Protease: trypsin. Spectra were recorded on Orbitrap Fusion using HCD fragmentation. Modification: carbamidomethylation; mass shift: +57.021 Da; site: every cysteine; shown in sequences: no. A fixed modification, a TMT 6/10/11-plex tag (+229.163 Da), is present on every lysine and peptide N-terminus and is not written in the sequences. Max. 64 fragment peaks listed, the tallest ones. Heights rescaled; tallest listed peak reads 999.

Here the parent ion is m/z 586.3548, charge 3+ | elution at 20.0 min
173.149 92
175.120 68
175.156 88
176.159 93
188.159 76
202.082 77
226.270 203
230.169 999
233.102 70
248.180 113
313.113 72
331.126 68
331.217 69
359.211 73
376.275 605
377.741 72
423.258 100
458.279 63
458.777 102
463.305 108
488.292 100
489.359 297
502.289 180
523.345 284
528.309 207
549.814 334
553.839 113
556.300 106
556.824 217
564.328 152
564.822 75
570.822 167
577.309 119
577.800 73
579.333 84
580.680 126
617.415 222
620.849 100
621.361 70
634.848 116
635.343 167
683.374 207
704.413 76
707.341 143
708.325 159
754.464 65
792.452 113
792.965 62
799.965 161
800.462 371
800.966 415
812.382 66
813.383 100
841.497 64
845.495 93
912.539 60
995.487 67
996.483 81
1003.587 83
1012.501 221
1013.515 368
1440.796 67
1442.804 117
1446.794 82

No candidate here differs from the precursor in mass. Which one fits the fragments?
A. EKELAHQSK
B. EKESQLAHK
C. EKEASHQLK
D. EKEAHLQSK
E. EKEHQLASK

The peptide is EKEASHQLK (C). A count of matched b and y ions gives 5 for A, 4 for B, 14 for C, 7 for D and 5 for E.

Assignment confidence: 0.99
Interpreted peaks: whole tag 230.169 | y1 376.275 | y2 489.359 | y3 617.415 | b5 2+ 502.289 | b6 2+ 570.822 | prec-NH3 3+ 580.680 | b7 2+ 634.848 | b4 2+ 458.777 | b3 2+ 423.258 | b3 845.495 | b5 1003.587 | b1 359.211 | y4 2+ 377.741 | a1 331.217 | y4 754.464 | y5 841.497 | y6 912.539